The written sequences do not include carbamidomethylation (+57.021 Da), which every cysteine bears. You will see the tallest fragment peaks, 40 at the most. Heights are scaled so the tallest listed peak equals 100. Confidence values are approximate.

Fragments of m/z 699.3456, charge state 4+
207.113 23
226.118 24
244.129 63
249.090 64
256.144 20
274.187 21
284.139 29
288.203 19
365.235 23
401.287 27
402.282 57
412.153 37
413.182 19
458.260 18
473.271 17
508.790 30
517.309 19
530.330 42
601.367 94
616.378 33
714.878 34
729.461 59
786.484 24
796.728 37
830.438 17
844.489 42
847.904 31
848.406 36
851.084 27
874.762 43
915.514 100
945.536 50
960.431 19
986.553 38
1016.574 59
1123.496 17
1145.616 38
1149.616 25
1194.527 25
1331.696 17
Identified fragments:
y2 +LR 288.203
y3 +I 401.287
y4 +E 530.330
y5 +A 601.367
y6 +K 729.461
y6^2 365.235
y7 +D 844.489
y8 +T 945.536
y8^2 473.271
y9 +A 1016.574
y9^2 508.790
y10 +E 1145.616
y11 +W 1331.696
y12^2 +P 714.878
y20^3 796.728
y21^3 +Y 851.084
y22^3 +A 874.762
b3 +TAA 244.129
b3-H2O 226.118
int PW-CO 256.144
int PW 284.139
int PWE 413.182
Hits:
  TAAYGHFGREEFPWEATDKAEILR (prob. 99%)
Modified residues: none
Theoretical neutral mass: 2793.3511 Da
Precursor mass error: +0.8 ppm
Cleavages seen: 14 of 23
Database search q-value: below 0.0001
Neutral mass: 2793.353 Da
Likely interfering peptide: M[Oxidation]TYAPVTDVLSGK/2 at m/z 699.35, with b2 249.090, b3 412.153, y9 915.514, y10 986.553, y11 1149.616

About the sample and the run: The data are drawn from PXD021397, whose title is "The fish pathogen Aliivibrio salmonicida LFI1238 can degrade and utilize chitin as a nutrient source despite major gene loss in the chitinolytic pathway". Sampled organism(s): Aliivibrio salmonicida LFI1238. Conditions of this sample: strain: LFI1238; medium: minimal medium with 1% beta-chitin as sole carbon source; time: mid-exponential phase. The digest was prepared with trypsin. MS/MS on Q Exactive, fragmentation by HCD.